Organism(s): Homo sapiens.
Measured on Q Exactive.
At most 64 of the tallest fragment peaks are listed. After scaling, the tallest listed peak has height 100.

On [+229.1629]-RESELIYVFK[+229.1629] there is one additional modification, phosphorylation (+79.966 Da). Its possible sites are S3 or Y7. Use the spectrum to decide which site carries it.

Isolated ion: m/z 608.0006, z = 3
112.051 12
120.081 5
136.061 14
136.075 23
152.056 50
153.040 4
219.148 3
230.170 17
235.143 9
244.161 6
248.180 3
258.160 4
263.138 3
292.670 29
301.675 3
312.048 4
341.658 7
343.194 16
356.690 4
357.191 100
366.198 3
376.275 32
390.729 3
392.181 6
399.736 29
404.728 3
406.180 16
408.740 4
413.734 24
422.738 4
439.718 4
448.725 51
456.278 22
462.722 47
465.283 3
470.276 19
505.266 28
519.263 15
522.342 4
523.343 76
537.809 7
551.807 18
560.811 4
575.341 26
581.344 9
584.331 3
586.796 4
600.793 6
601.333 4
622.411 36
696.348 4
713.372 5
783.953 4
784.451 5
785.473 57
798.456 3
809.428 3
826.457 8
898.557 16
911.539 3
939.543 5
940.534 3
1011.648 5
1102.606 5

Placement on S3 fits b5++ at 462.722, y4+ at 785.473 and y5+ at 898.557; placement on Y7 does not. The location is S3: [+229.1629]-RES[+79.9663]ELIYVFK[+229.1629].

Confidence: very strong
Fragment annotation: 120.081 F immonium | 136.075 Y immonium | 230.170 cleaved tag | 235.143 internal-YV-CO | 258.160 b2++ | 263.138 internal-YV | 292.670 b3-H3PO4++ | 341.658 b3++ | 357.191 b4-H3PO4++ | 376.275 y1+ | 406.180 b4++ | 413.734 b5-H3PO4++ | 462.722 b5++ | 470.276 b6-H3PO4++ | 519.263 b6++ | 523.343 y2+ | 551.807 b7-H3PO4++ | 575.341 prec-H3PO4+++ | 584.331 b3-H3PO4+ | 600.793 b7++ | 622.411 y3+ | 713.372 b4-H3PO4+ | 785.473 y4+ | 826.457 b5-H3PO4+ | 898.557 y5+ | 939.543 b6-H3PO4+ | 940.534 b6-H3PO4+ isotope | 1011.648 y6+ | 1102.606 b7-H3PO4+